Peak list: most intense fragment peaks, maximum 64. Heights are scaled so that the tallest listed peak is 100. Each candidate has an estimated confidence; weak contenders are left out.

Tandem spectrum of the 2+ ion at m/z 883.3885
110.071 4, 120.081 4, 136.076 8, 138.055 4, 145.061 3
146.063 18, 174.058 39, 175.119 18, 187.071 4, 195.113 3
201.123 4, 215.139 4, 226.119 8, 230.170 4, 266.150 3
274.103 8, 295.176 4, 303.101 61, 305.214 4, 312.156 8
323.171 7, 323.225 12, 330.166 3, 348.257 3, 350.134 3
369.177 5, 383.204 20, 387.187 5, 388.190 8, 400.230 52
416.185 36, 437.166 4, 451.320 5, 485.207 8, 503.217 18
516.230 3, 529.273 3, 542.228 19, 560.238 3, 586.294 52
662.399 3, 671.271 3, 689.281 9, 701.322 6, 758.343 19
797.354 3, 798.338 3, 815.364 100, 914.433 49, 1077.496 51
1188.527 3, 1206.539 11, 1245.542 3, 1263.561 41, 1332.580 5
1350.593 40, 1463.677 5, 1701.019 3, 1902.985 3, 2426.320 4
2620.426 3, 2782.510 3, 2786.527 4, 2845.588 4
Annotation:
* 815.364 = y8
* 303.101 = b2
* 400.230 = y3
* 586.294 = y5
* 1077.496 = y10
* 914.433 = y9
* 1263.561 = y12
* 1350.593 = y13
* 174.058 = b1
* 416.185 = b3
* 383.204 = y3-NH3
* 542.228 = b5-H2O
* 758.343 = y7
* 175.119 = y1
* 146.063 = a1
* 503.217 = b4
* 1206.539 = y11
* 689.281 = b6
* 136.076 = Y immonium
* 274.103 = int. SGE
* 226.119 = int. PQ
* 388.190 = a3
* 485.207 = b4-H2O
* 312.156 = int. ELS-H2O
* 701.322 = y6
* 1332.580 = y13-H2O
* 387.187 = int. ELSG
* 1463.677 = y14
* 437.166 = int. SGEY
* 201.123 = int. LS
* 187.071 = int. GE
* 671.271 = b6-H2O
* 560.238 = b5
* 798.338 = y8-NH3
* 330.166 = int. ELS
* 1245.542 = y12-H2O
* 529.273 = y4
* 350.134 = int. GEY
* 1188.527 = y11-H2O
* 145.061 = int. SG
* 797.354 = y8-H2O
Candidates:
  [Acetyl]-MELSGEYVGGDGEPQR [0.99]
Modified residues: acetylation on the N-terminus
Mass error: -0.0 ppm
Explained intensity: 89%
Bonds covered: 14 of 15
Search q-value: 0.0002
Order not fixed by the main ion series: P14-Q15

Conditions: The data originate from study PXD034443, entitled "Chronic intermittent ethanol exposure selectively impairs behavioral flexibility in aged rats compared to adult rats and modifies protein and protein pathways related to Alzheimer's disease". Source organism: Rattus norvegicus. Recorded for this sample: material: hippocampus; time: aged (70 weeks old at start); tmt mix: ethanol gavage and water gavage rats; fraction: 21. enzyme=trypsin. The mass spectrometer used for acquisition was Q Exactive HF.